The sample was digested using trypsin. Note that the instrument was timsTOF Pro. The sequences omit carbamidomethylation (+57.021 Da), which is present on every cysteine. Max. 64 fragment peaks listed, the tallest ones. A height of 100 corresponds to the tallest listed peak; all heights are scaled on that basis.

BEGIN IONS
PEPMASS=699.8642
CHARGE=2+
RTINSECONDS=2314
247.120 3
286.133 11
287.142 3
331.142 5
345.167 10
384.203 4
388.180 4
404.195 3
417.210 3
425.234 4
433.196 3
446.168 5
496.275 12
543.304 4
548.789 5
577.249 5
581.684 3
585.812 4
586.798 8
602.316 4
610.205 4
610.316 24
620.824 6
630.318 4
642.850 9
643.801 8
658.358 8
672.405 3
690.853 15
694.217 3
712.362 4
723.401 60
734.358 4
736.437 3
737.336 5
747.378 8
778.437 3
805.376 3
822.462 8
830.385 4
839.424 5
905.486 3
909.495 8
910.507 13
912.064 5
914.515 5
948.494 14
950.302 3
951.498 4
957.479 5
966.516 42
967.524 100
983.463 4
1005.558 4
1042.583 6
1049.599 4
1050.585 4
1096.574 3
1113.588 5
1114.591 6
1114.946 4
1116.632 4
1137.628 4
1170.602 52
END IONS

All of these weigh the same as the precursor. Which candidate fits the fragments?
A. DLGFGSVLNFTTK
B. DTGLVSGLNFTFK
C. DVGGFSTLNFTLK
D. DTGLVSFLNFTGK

A, sequence DLGFGSVLNFTTK. Matching the b and y ions to the spectrum gives 9 for A, 1 for B, 0 for C and 0 for D.

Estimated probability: 0.99
Peaks accounted for: b3 = 286.133, y4 = 496.275, y10-NH3^2 = 548.789, b6 = 577.249, y11^2 = 585.812, y5 = 610.316, precursor-H2O^2 = 690.853, y6 = 723.401, y7 = 822.462, y8 = 909.495, y9-H2O = 948.494, y9 = 966.516, y10-NH3 = 1096.574, y10 = 1113.588, y10+i = 1114.591, y11 = 1170.602